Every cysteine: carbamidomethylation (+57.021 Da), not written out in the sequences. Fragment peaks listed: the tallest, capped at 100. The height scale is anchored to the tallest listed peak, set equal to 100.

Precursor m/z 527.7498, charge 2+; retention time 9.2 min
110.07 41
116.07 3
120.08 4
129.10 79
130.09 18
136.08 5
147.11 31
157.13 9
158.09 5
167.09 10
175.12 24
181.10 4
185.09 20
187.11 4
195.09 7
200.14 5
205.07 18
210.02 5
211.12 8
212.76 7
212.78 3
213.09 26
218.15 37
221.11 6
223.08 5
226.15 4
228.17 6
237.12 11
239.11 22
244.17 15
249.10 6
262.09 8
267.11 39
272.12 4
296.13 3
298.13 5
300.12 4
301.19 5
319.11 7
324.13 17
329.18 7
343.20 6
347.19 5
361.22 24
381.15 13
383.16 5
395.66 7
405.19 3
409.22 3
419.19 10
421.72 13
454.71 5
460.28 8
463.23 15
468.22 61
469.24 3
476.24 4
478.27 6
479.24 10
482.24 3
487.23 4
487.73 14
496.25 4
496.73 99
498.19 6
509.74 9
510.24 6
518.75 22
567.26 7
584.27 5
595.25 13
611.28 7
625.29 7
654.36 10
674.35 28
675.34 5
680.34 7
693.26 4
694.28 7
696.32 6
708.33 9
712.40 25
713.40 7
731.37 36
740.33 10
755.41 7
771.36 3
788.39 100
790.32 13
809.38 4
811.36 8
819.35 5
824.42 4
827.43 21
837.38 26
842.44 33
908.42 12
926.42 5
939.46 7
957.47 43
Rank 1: [Formyl]-THGGPTDSVR
ID confidence: moderate
Competing matches: T[Formyl]HGGPTDSVR [very low]
Too few site-determining ions to place the modification firmly.
Organism: Danio rerio
Measured neutral mass: 1053.485 Da
Annotated peaks under the best match:
| m/z | ion |
|---|---|
| 788.39 | y_8 |
| 110.07 | immonium H |
| 267.11 | b_2 |
| 731.37 | y_7 |
| 674.35 | y_6 |
| 175.12 | y_1 |
| 361.22 | y_3 |
| 239.11 | a_2 |
| 324.13 | b_3 |
| 463.23 | y_9^2+ |
| 381.15 | b_4 |
| 908.42 | y_9-NH3 |
| 694.28 | b_7 |
| 249.10 | b_2-H2O |
| 158.09 | y_1-NH3 |
| 454.71 | y_9-NH3^2+ |
| 476.24 | y_4 |
| 771.36 | y_8-NH3 |
| 296.13 | a_3 |

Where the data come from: This sample is of Danio rerio origin. Peptides were generated by digestion with trypsin. Mass spectrometer: Q Exactive HF. Fragmentation method: HCD.